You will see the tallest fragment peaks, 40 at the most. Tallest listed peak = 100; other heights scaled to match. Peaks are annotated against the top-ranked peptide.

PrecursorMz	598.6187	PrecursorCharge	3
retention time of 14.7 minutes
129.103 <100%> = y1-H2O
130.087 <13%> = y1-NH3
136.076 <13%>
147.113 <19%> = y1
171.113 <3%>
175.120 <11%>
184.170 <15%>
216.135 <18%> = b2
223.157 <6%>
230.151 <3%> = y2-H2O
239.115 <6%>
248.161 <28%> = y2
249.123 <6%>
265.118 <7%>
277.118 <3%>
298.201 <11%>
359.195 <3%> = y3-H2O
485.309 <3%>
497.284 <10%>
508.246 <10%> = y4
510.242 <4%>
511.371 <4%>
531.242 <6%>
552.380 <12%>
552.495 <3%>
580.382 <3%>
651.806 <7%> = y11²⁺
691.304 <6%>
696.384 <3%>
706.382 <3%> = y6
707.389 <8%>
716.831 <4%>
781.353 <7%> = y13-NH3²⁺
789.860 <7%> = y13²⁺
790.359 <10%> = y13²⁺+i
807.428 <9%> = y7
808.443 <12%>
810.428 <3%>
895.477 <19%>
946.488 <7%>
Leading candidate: SKFEDNEHTVVMETK, near certain
PTMs: none; Chemical formula: C76H120N20O28S; Precursor mass error: +2.3 ppm; Matched intensity: 56%; Backbone bonds with an ion: 7 of 14; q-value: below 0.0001; Taxon: Mus musculus; Observed mass: 1792.834 Da; Residues whose order the peaks leave open: S1-K2, F3-E4, D5-H8, M12-E13

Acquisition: Taxon: Mus musculus. Sample conditions: strain: GAN-KP gastric cancer cells; material: extracellular vesicles from conditioned medium. Enzymatic digestion was performed using trypsin. The instrument used was Q Exactive.